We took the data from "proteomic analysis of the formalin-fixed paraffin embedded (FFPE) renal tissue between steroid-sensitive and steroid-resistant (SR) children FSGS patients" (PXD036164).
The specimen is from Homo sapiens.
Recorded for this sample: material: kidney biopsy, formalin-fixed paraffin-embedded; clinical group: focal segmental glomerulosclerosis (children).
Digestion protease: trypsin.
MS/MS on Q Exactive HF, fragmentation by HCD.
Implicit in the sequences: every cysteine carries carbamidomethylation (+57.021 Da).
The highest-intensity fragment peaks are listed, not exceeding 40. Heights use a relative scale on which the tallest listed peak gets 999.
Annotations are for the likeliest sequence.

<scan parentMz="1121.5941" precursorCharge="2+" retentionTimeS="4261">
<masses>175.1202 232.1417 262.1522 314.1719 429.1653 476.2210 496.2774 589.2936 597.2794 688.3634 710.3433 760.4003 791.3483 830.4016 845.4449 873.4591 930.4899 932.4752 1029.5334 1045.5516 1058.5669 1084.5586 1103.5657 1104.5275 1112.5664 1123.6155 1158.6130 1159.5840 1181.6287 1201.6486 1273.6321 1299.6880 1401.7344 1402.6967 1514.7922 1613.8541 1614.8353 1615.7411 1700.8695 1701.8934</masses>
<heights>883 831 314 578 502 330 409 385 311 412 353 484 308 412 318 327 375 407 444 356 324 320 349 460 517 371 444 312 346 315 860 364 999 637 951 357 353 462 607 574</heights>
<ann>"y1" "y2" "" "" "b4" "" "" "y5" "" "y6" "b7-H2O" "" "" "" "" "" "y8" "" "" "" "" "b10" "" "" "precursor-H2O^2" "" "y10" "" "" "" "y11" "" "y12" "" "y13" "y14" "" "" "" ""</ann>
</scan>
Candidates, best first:
  NANELSVLKDEVLEVLEDGR (0.99)
Modified residues: none; Formula: C95H160N26O36; Calculated mass: 2241.1489 Da; Share of listed intensity explained: 44%; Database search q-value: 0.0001; Stretches of unproven order: N1-E4, L5-S6, E11-V12, L13-E14, L16-D18